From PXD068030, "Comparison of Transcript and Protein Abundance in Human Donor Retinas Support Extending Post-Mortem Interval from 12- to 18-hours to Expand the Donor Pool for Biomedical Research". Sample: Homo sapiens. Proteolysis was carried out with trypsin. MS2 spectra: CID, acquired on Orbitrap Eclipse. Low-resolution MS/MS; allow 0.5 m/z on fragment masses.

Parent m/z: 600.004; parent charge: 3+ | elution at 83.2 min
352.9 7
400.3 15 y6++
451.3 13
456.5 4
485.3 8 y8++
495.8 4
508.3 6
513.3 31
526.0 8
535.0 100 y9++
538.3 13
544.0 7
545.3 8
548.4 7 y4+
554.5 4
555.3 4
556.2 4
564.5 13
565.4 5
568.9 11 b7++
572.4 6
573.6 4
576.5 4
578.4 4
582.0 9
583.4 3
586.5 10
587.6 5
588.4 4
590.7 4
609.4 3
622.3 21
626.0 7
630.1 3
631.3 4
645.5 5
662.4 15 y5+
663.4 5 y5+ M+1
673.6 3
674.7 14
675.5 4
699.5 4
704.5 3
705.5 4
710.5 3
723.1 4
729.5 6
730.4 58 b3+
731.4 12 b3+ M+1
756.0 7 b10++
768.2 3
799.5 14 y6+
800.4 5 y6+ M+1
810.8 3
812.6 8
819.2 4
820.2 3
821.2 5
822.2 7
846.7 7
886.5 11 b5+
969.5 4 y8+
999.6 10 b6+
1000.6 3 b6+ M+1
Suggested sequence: (tmtpro)-YFDVGLHNFLIR
Probability correct: 0.99
Modifications: a TMTpro tag on the N-terminus | Calculated monoisotopic mass: 1796.9898 Da | Matched intensity: 48% | Source protein: Protein-cysteine N-palmitoyltransferase HHAT (HHAT, Q5VTY9) | Residues whose order the peaks leave open: Y1-D3, F9-L10, I11-R12